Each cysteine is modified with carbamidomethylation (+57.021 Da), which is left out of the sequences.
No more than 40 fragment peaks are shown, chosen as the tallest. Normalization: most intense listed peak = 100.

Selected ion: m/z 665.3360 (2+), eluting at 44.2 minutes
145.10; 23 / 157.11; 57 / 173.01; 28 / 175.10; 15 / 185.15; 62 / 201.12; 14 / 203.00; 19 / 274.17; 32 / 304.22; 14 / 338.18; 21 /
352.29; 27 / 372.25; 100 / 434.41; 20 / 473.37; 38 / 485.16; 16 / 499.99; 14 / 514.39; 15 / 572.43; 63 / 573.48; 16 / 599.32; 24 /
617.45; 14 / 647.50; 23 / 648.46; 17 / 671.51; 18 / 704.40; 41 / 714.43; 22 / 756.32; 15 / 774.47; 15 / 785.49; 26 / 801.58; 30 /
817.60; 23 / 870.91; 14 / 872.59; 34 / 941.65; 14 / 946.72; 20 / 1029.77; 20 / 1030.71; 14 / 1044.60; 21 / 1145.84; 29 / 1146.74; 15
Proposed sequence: ALTGDASDNIPGAK - 99%
Elemental formula: C55H92N16O22; Calculated monoisotopic mass: 1328.6572 Da; Share of listed intensity explained: 41%; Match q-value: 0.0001; Protein: DNA polymerase I (polA, P52027); Protein's organism: Deinococcus radiodurans; Neutral mass: 1328.657 Da; Residues the ladder does not order: A1-L2, G4-D5, N9-I10, P11-K14
Identified fragments: 157.11 (a2) | 185.15 (b2) | 201.12 (y2-NH3) | 372.25 (y4) | 485.16 (y5 or y10-H2O 2+) | 599.32 (y6) | 714.43 (y7) | 801.58 (y8) | 872.59 (y9) | 1044.60 (y11) | 1145.84 (y12) | 1146.74 (y12 isotope)

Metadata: Source species: Deinococcus radiodurans R1 = ATCC 13939 = DSM 20539. The sample: strain: R1 (ATCC 13939); material: whole-cell lysate; genotype: wild type; treatment: 8-oxoG-modified RNA bait; medium: TGY; time: harvested at OD600 0.8; extract: RNA affinity pull-down eluate. Digestion was done with trypsin. Dissociation method: HCD. The fragment scans are low resolution (about ±0.5 m/z).